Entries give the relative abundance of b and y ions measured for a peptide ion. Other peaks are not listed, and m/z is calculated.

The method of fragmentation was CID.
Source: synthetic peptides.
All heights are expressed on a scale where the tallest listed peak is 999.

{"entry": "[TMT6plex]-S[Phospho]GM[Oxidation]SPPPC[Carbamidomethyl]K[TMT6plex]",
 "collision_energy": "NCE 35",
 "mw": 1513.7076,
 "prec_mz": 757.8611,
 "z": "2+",
 "mz": [827.46,730.41,688.26,914.50,397.17,601.23,633.36,1118.55,376.28,457.75,785.31,414.24,1139.45,454.19,559.78,882.36,1061.53],
 "abundance": [999,170,140,130,120,120,120,120,80,30,30,20,20,10,10,10,10],
 "annotation": ["y5","y4","b4","y6","b1","b3","y3","y8","y1","y6++","b5","y5++","b8","b2","y8++","b6","y7"]}

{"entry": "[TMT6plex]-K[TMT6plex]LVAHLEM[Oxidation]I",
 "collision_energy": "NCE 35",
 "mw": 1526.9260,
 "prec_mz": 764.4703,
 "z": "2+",
 "mz": [625.41,698.92,504.34,560.88,870.62,700.51,799.58,1007.68,658.32,729.36,587.43,1120.76,435.81,279.14,521.26,408.18,828.43,941.51,1249.80,471.26],
 "abundance": [999,609,450,440,210,190,160,120,110,90,70,70,40,30,30,20,20,20,20,10],
 "annotation": ["b7++","b8++","b5++","b6++","b4","b2","b3","b5","y5","y6","b1","b6","b4++","y2","y4","y3","y7","y8","b7","y8++"]}

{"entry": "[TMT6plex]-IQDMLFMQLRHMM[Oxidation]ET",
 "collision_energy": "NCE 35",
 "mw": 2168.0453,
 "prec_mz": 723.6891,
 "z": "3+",
 "mz": [821.94,887.46,753.41,664.24,586.34,830.46,977.53,960.98,792.36,820.34,933.43,670.30,596.77,1061.49,1192.53,396.14,471.31,527.18,717.38,913.91,1025.50,1108.57,1236.63,343.25,467.22,1339.60],
 "abundance": [999,908,666,605,515,484,333,242,212,182,182,121,91,91,91,61,61,61,61,61,61,61,61,30,30,30],
 "annotation": ["b11++","b12++","b10++","y5","b3","b5","b6","b13++","y12++","y6","y7","y10++","y9++","y8","y9","y3","b2","y4","b4","y14++","b14++","b7","b8","b1","y7++","y10"]}

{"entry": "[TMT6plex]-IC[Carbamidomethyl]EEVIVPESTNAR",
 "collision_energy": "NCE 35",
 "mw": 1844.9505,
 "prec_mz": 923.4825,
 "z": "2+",
 "mz": [774.37,1072.59,973.52,873.44,860.44,761.37,548.28,986.53,1503.71,1085.59,632.33,1214.64,1298.69,343.25,1343.68,503.28,1486.77,1671.85,677.32,461.25,360.20,1169.64,1600.81],
 "abundance": [999,909,609,500,470,400,340,310,250,220,190,190,180,130,100,70,40,40,30,20,10,10,10],
 "annotation": ["y7","b7","b6","y8","b5","b4","y5","y9","y13","y10","b3","y11","b9","b1","y12","b2","b11","b13","y6","y4","y3","b8","b12"]}

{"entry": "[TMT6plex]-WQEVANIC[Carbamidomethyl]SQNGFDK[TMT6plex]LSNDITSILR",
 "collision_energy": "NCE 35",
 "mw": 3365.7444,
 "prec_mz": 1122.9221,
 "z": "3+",
 "mz": [744.95,1333.16,702.45,1070.58,1596.82,1878.86,673.35,1069.08,1018.55,1476.26,772.42,843.46,957.50,1412.23,961.53,1149.09,1488.89,1205.63,1389.70,416.25,1262.66,544.31,904.51,1347.71,931.52,1131.64,1175.11,1218.62,1230.61,1445.70,1540.28,1559.75,488.32,589.37,876.00,1440.22,1603.92,802.46,817.48,1317.65,1616.77,1808.01,401.29,1025.56,1483.74,1763.84,1750.99],
 "abundance": [999,749,480,350,310,250,220,220,190,180,150,150,140,120,100,100,100,90,90,80,80,70,70,70,60,60,60,60,50,50,50,50,40,40,40,40,40,30,30,30,30,30,20,20,20,20,10],
 "annotation": ["y11++","b19++","y6","b7","b24++","b14","b3","y17++","y9","y24++","b4","b5","b6","y23++","y15++","y18++","y11","y19++","b20++","b1","y20++","b2","y14++","y22++","y8","y10","b16++","b17++","b8","b10","b23++","b11","y4","y5","y13++","b21++","y12","y12++","y7","b9","b12","y14","y3","y16++","b22++","b13","y13"]}

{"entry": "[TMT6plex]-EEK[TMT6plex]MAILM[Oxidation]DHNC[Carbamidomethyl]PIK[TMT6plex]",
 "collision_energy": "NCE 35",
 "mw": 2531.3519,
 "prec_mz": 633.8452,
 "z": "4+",
 "mz": [586.41,596.31,649.66,580.84,746.44,376.28,768.41,558.30,489.36,499.28,524.30,860.49,710.90,836.94,488.26,637.38,719.70,682.38,686.85,725.39,373.73,423.26,430.75,556.79,563.29,743.39,844.43],
 "abundance": [999,666,428,380,262,214,190,143,119,119,119,119,95,95,71,71,71,48,48,48,24,24,24,24,24,24,24],
 "annotation": ["y3","b11+++","b12+++","b6++","y4","y1","b9++","b10+++","y2","y6++","b5++","y5","b8++","b10++","b2","b7++","b14+++","y13+++","y9++","y14+++","y4++","b3++","y5++","y7++","y12+++","y10++","y12++"]}

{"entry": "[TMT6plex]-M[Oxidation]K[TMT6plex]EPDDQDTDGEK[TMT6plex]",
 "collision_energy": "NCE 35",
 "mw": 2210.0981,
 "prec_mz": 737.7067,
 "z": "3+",
 "mz": [595.81,562.34,538.30,778.41,825.39,1021.50,1136.53,376.28,432.26,677.37,917.96,1348.61],
 "abundance": [999,636,454,363,363,363,272,91,91,91,91,91],
 "annotation": ["b6++","y3","b5++","y5","b10++","y7","y8","y1","b3++","y4","y12++","y10"]}

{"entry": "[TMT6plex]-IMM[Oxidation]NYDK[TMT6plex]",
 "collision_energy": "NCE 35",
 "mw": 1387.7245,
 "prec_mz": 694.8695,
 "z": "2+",
 "mz": [376.28,654.37,1013.46,343.25,474.29,1046.48],
 "abundance": [999,500,500,333,166,166],
 "annotation": ["y1","y3","b6","b1","b2","y6"]}

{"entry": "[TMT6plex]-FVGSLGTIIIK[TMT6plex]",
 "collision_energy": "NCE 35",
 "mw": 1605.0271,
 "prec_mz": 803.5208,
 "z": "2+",
 "mz": [873.60,602.44,376.28,1130.73,489.36,1230.77,377.24,1117.68,986.68,1229.80,733.44,620.36,715.53,476.31,891.51,1004.60,790.47,533.33,816.58,1073.71,437.30,493.84],
 "abundance": [999,869,849,749,709,699,629,589,519,509,490,480,480,460,430,430,300,210,200,190,40,40],
 "annotation": ["y6","y3","y1","y9","y2","b10","b1","b9","y7","y10","b5","b4","y4","b2","b7","b8","b6","b3","y5","y8","y6++","y7++"]}

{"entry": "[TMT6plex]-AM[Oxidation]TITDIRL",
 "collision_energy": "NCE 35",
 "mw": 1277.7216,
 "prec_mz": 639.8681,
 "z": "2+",
 "mz": [401.29,878.45,288.20,574.32,617.36,662.37,301.21,489.77,763.42,991.53],
 "abundance": [999,879,160,60,50,20,10,10,10,10],
 "annotation": ["y3","b6","y2","b8++","y5","b4","b1","y8++","b5","b7"]}